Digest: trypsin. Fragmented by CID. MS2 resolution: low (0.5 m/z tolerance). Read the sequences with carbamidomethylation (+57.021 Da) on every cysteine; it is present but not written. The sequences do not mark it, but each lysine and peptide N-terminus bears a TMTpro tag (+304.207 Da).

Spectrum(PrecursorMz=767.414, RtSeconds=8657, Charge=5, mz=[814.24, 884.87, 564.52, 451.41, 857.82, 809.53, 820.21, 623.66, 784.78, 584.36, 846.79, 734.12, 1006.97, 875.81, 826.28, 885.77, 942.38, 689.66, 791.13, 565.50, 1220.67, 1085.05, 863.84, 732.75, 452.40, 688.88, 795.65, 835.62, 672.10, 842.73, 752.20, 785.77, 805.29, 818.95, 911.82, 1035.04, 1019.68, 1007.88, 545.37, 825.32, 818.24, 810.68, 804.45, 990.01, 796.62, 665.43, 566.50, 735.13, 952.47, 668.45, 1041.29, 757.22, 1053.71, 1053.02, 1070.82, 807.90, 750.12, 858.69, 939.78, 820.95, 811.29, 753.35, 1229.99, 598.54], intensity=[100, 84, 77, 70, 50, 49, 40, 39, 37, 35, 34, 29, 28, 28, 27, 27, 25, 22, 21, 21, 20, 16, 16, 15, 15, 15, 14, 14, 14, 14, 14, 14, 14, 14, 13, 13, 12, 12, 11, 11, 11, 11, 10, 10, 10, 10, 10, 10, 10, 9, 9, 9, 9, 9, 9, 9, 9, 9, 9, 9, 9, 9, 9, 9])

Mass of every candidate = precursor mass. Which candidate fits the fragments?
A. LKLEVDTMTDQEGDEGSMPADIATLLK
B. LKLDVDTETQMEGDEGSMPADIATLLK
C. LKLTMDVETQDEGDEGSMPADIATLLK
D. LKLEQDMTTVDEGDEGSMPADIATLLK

Candidate D, LKLEQDMTTVDEGDEGSMPADIATLLK. Looking at matched b and y ions, we get 11 for A, 12 for B, 13 for C and 15 for D.

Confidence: very strong, 99%
Identified fragments:
451.41 y1
564.52 y2
623.66 y9(2+)
732.75 y11(2+)
911.82 y15(2+)
668.45 b6(2+)
734.12 b7(2+)
784.78 b8(2+)
884.87 b10(2+)
942.38 b11(2+)
1035.04 b13(2+)
452.40 y1 isotope
565.50 y2 isotope